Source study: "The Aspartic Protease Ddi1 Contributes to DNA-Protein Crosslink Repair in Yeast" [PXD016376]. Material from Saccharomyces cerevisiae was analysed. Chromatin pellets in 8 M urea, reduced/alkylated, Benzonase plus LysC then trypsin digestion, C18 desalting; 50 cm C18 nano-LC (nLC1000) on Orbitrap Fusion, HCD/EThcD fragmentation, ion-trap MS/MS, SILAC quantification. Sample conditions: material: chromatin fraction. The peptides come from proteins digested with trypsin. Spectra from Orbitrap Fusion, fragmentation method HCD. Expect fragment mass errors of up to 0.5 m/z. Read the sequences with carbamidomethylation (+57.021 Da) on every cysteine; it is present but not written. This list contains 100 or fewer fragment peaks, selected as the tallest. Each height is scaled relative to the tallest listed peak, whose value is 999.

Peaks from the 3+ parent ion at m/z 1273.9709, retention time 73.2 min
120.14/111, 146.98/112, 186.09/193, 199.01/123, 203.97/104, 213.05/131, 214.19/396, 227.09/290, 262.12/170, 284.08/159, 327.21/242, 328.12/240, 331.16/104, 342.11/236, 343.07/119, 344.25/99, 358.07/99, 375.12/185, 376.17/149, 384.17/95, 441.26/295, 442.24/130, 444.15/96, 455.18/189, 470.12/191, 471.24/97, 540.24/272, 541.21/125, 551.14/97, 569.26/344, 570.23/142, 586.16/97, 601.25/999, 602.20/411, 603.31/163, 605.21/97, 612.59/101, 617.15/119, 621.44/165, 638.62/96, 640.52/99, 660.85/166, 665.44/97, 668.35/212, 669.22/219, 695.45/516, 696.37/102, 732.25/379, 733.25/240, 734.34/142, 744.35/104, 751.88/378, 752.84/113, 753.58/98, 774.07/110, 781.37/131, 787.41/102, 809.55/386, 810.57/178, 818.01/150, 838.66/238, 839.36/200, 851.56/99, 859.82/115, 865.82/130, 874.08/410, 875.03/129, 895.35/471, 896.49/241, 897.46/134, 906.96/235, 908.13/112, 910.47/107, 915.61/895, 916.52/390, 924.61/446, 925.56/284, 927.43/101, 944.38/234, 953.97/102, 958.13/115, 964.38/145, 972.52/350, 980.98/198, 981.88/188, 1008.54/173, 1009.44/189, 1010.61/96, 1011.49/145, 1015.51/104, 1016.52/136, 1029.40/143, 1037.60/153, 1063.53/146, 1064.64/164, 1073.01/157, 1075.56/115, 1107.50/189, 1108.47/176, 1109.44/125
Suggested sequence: NVIGRPNSSSTEFLDETLLAPEDQVVIYMPEIDK
Estimated confidence: almost certain
Modifications: none; Chemical formula: C168H267N41O58S; Error: -0.4 ppm; Share of listed intensity explained: 42%; Bond coverage: 18 of 33; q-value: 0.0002; Source protein: CTP synthase 2 (URA8, P38627); Protein positions: 417-450; Observed mass: 3818.891 Da; Order taken from the database: N1-V2, P6-F13, E16-T17, L19-A20, P21-V25, P30-E31
Peaks accounted for: 120.14 imm(F); 146.98 y1+; 186.09 a2+; 214.19 b2+; 262.12 y2+; 327.21 b3+; 375.12 y3+; 384.17 b4+; 540.24 b5+; 541.21 b5+ isotope; 601.25 y5+; 602.20 y5+ isotope; 695.45 b13++; 732.25 y6+; 751.88 b14++; 809.55 b15++; 874.08 b16++ or y15++; 895.35 y7+; 896.49 y7+ isotope; 915.61 b17-H2O++; 924.61 b17++; 980.98 b18++; 1008.54 y8+; 1037.60 y18++ or b19++; 1073.01 b20++; 1107.50 y9+